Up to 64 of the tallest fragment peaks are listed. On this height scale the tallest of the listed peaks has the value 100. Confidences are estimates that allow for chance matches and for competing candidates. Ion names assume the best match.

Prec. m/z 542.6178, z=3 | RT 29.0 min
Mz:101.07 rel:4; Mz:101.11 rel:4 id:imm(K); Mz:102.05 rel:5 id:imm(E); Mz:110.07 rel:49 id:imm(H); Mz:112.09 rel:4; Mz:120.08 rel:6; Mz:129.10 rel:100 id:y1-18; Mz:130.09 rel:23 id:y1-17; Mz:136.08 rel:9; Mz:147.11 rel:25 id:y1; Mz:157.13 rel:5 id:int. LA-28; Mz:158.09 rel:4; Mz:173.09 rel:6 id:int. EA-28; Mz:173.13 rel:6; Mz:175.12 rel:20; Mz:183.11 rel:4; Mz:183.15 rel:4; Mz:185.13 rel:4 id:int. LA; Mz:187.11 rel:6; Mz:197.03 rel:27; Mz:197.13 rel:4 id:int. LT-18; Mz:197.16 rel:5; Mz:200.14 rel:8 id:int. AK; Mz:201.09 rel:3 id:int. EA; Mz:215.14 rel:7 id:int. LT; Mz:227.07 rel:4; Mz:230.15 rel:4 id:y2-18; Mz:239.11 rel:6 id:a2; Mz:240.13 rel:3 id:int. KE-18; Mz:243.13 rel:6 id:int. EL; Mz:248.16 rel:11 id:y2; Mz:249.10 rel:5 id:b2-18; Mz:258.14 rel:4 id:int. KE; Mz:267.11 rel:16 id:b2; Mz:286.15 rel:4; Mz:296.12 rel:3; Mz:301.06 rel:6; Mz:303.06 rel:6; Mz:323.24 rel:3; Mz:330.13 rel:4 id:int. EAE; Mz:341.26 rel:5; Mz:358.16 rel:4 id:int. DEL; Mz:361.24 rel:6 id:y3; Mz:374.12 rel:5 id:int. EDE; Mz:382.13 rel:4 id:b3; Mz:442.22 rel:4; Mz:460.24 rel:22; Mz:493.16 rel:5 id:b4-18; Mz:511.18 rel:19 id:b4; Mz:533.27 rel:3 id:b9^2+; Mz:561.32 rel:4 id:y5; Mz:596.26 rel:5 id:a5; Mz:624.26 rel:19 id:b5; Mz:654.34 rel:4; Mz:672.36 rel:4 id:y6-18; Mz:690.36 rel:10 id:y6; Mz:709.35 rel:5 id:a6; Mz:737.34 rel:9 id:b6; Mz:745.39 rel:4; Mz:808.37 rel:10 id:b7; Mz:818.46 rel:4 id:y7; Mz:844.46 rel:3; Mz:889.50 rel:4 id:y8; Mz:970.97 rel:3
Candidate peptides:
#1 HEDELLAKEAELTK - confident, 99%
Modified residues: none; Elemental formula: C70H116N18O26; Intensity explained: 71%; Bonds covered: 11 of 13; Organism: Mus musculus; Precursor neutral mass: 1624.832 Da
Probably co-isolated: KLVWVPSEK (2+), giving 341.26 -> b3; 460.24 -> y4; 745.39 -> y6; 844.46 -> y7

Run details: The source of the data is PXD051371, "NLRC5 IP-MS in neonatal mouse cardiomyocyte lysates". Species: Mus musculus. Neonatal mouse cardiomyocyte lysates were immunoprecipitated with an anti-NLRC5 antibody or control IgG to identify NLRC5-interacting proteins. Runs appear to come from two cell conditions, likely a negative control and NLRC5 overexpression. The proteins were cleaved with trypsin. Mass spectrometer: Q Exactive HF. Fragmentation method: HCD.